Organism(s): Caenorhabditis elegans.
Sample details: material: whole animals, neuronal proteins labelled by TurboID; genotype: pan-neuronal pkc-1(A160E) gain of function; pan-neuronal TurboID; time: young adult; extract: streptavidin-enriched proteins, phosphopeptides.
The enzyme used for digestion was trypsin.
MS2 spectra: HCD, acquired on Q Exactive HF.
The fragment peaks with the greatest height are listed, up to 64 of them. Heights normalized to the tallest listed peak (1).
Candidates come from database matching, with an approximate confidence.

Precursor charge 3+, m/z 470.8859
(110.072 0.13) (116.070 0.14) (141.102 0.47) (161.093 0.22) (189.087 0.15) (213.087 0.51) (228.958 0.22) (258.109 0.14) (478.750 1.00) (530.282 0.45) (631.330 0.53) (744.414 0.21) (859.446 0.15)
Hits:
1. TSS[Phospho]VPDLTAHFR [80%]
2. TS[Phospho]SVPDLTAHFR [10%]
Localization is not certain.
Protein match: Uncharacterized protein (CELE_R13H4.2, A5Z2W3); Position in protein: 34-45; Organism: Caenorhabditis elegans; Precursor neutral mass: 1409.636 Da
Fragment matches, assuming the first: 110.072: immonium H, 161.093: a2, 189.087: b2, 213.087: int. PD, 258.109: b3-H3PO4, 478.750: y8 2+, 530.282: y4, 631.330: y5, 744.414: y6, 859.446: y7